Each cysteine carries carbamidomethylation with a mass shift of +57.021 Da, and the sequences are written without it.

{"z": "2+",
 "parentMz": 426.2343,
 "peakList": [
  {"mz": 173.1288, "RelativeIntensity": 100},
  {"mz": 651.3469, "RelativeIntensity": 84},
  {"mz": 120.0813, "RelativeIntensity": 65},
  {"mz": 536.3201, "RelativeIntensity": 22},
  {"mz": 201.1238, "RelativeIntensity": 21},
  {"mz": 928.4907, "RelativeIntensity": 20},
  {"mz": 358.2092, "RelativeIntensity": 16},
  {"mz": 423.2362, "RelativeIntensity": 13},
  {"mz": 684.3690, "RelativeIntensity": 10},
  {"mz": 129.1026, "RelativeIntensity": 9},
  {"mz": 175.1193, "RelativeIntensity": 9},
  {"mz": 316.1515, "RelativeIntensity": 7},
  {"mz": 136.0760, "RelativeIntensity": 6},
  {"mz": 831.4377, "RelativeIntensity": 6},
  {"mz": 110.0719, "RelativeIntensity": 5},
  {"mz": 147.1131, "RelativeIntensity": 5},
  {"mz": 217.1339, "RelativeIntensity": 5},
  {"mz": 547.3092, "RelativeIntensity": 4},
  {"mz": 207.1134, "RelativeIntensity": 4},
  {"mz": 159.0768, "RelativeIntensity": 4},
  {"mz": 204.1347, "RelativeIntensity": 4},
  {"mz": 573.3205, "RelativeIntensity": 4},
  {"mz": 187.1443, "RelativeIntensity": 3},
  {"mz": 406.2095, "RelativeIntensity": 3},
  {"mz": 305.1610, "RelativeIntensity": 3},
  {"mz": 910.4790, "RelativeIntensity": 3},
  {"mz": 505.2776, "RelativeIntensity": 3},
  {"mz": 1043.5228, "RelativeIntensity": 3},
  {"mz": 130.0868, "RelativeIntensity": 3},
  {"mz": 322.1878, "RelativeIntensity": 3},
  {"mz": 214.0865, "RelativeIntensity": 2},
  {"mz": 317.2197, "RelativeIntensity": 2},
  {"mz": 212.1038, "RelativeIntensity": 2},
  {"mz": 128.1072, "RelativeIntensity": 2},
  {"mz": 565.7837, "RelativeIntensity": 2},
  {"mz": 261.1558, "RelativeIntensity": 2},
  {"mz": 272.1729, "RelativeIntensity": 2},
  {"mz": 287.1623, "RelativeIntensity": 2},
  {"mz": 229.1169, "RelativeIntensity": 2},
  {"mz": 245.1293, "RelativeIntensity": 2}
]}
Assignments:
mz,ion
175.1193,y1 +R
322.1878,y2 +F
423.2362,y3 +T
536.3201,y4 +I
651.3469,y5 +D
201.1238,b2 +SL
316.1515,b3 +D
305.1610,y2-NH3
406.2095,y3-NH3
173.1288,a2
229.1169,int(LD)
120.0813,F immonium
Best candidate: SLDITFR
Match confidence: almost certain, 99%
Modifications: none
Calculated mass: 850.4549 Da
Intensity explained: 71%
Backbone bonds with an ion: 5 of 6
From protein: Ribonuclease L inhibitor, putative (Tb10.70.6290, Q38C78)
Observed mass: 850.454 Da

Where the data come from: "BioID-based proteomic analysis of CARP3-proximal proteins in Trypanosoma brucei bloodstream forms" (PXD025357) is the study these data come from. Sample origin: Trypanosoma brucei. Conditions of this sample: material: cells; time: bloodstream form. Digestion: trypsin. The mass spectrometer used for acquisition was Q Exactive. Fragments with a clear isotope pattern were recalculated as singly charged ions.